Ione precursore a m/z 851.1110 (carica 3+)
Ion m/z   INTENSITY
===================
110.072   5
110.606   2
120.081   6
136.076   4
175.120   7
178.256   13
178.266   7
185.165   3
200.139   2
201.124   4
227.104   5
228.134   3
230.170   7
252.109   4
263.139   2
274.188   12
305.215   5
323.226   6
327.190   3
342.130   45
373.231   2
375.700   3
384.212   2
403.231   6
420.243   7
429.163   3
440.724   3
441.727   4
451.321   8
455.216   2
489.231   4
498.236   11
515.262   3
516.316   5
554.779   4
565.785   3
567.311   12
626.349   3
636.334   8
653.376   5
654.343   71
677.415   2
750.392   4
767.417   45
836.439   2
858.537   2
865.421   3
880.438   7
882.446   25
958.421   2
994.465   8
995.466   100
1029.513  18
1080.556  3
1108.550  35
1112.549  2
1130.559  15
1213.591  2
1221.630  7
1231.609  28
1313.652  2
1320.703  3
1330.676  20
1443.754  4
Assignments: 175.120 y1 | 274.188 y2 | 403.231 y3 | 516.316 y4 | 653.376 y5 | 327.190 y5^2 | 767.417 y6 | 384.212 y6^2 | 882.446 y7 | 441.727 y7^2 | 1029.513 y8 | 515.262 y8^2 | 1130.559 y9 | 565.785 y9^2 | 1231.609 y10 | 1330.676 y11 | 1443.754 y12 | 836.439 y14^2 | 420.243 b1 | 567.311 b2 | 654.343 b3 | 880.438 b5 | 995.466 b6 | 1108.550 b7 | 1221.630 b8 | 1320.703 b9 | 750.392 y6-NH3 | 375.700 y6-NH3^2 | 865.421 y7-NH3 | 1112.549 y9-H2O | 1213.591 y10-H2O | 1313.652 y11-NH3 | 636.334 b3-H2O | 626.349 a3 | 1080.556 a7 | 201.124 internal VT | 227.104 internal PE | 252.109 internal NH | 342.130 internal PED | 429.163 internal SPED | 455.216 internal PEDI | 110.072 imm(H) | 120.081 imm(F) | 305.215 whole tag
Best candidate: [TMTpro]-DFSPEDIIVTTFN[Deamidated]NHIEVR
Probability: 0.99
Formula: C108[13C]7H176N26[15N]2O37 | Calculated monoisotopic mass: 2550.2927 Da | Precursor error: +7.2 ppm | Intensity explained: 86% | Bonds covered: 17 of 18 | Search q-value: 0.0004 | Precursor neutral mass: 2550.311 Da

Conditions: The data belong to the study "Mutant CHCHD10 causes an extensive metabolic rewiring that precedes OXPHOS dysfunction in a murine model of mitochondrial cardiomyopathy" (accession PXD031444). Sample from Mus musculus. Experimental condition: material: heart. Proteolytic enzyme: trypsin. Data were collected with HCD fragmentation on Orbitrap Fusion Lumos.